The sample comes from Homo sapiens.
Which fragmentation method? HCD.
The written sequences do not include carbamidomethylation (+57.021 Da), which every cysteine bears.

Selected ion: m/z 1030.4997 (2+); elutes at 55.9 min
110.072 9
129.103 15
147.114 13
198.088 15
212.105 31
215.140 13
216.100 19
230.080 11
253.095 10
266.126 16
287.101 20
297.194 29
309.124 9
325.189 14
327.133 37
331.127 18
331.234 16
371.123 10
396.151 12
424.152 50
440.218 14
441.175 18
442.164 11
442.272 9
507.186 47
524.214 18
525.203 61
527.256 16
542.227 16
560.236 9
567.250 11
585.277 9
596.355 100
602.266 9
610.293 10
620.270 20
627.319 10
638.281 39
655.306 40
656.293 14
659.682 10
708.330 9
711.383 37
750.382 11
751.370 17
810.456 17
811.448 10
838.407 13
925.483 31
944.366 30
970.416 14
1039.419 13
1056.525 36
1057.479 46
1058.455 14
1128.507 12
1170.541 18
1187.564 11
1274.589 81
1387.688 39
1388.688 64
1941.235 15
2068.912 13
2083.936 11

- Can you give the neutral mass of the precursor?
  Using (m/z − 1.00728) × 2, the mass is 2058.985 Da.

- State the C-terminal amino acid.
  Lysine, written K.

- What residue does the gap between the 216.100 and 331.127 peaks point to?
  Here the gap is 115.027, a match for aspartate (D) with its residue mass of 115.027.

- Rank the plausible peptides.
  TNDGATILSMMDVDHQIAK
Probability: 0.99

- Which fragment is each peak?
  - 110.072: imm(H)
- 129.103: y1-H2O
- 147.114: y1
- 198.088: b2-H2O
- 215.140: TI internal
- 216.100: b2
- 230.080: ND internal
- 253.095: DH internal
- 266.126: HQ internal
- 287.101: NDG internal
- 331.127: b3
- 331.234: y3
- 371.123: b4-NH3
- 441.175: b5-H2O
- 442.164: b5-NH3
- 442.272: y4-NH3
- 542.227: b6-H2O
- 560.236: b6
- 585.277: y10-H2O++
- 596.355: y5
- 655.306: b7-H2O
- 656.293: b7-NH3
- 711.383: y6
- 810.456: y7
- 925.483: y8
- 1056.525: y9
- 1170.541: y10-NH3
- 1187.564: y10
- 1274.589: y11
- 1387.688: y12
- 1388.688: y12 isotope

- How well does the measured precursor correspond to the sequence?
  Computed m/z 1030.4930, giving +6.5 ppm error.

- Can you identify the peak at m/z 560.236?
  m/z 560.236 is identified as b6, representing the first 6 residues (TNDGAT), charge 1+.

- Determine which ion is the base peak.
  m/z 596.355: y5, the last 5 residues (HQIAK), charge 1+.

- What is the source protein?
  T-complex protein 1 subunit epsilon (CCT5, P48643), residues 71 to 89.